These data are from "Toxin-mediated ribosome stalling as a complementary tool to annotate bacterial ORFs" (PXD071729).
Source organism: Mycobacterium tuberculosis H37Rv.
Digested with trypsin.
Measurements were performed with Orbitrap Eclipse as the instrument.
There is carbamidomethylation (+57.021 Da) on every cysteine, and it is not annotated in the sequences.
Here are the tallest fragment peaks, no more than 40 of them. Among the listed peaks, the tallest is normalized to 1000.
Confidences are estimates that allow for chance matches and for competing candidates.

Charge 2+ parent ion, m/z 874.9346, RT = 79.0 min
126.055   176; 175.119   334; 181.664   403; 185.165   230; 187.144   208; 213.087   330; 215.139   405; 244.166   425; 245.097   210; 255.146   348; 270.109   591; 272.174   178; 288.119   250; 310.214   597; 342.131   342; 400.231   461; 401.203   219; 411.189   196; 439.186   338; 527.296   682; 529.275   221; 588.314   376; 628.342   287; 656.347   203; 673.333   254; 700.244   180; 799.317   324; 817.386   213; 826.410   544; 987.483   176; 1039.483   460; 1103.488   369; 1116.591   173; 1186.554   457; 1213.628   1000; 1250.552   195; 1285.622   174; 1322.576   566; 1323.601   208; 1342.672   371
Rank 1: PPPDEPNQFVVEGAPR
Probability correct: 99%
Modifications: none | Mass error: +1.0 ppm | Explained intensity: 34% | Backbone bonds with an ion: 9 of 15 | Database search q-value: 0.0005 | Protein: NADH-quinone oxidoreductase subunit E (nuoE, P9WIV5) | Neutral mass: 1747.855 Da | Cleavage: one end was not made by the enzyme
Annotation: 1213.628 y11+, 826.410 y15++, 400.231 y4+, 1342.672 y12+, 255.146 y2-NH3+, 342.131 int PDE, 439.186 int PPDE, 175.119 y1+, 628.342 y6+, 529.275 y5+, 272.174 y2+, 1116.591 y10+